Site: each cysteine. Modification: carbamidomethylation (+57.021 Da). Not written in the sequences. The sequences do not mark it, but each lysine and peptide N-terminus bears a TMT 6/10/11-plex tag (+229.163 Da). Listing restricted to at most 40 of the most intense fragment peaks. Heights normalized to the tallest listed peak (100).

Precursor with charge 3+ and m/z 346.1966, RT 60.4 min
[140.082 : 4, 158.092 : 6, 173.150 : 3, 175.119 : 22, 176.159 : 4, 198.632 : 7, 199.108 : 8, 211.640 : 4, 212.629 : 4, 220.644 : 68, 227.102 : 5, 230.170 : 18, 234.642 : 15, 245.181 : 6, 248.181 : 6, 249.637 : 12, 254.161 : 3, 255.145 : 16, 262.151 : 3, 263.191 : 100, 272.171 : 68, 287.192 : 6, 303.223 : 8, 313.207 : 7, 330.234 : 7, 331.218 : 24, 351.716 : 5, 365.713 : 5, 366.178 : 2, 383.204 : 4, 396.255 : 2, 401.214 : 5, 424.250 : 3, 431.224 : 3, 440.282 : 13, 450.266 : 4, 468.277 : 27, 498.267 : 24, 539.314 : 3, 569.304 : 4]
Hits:
1. THAPEPR - 99%
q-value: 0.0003
Protein: Semaphorin-3B (SEMA3B, Q13214)
Taxon: Homo sapiens
Observed mass: 1035.568 Da
Fragment matches: 158.09 y1-NH3, 175.12 y1, 199.11 internal PE-CO, 227.10 internal PE, 230.17 intact tag, 234.64 b2^2+, 249.64 y4^2+, 254.16 y2-H2O, 255.15 y2-NH3, 272.17 y2, 303.22 a1, 331.22 b1, 383.20 b5^2+, 401.21 y3, 440.28 a2, 450.27 b2-H2O, 468.28 b2, 498.27 y4, 539.31 b3, 569.30 y5

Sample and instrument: The sample was sourced from Homo sapiens. Sample conditions: material: lung tissue; clinical group: never-smoker lung adenocarcinoma without EGFR or ALK alteration; extract: tryptic peptides, high-pH reversed-phase fraction, global proteome; fraction: 18. Protease for the digest: trypsin. Setup: Q Exactive, HCD.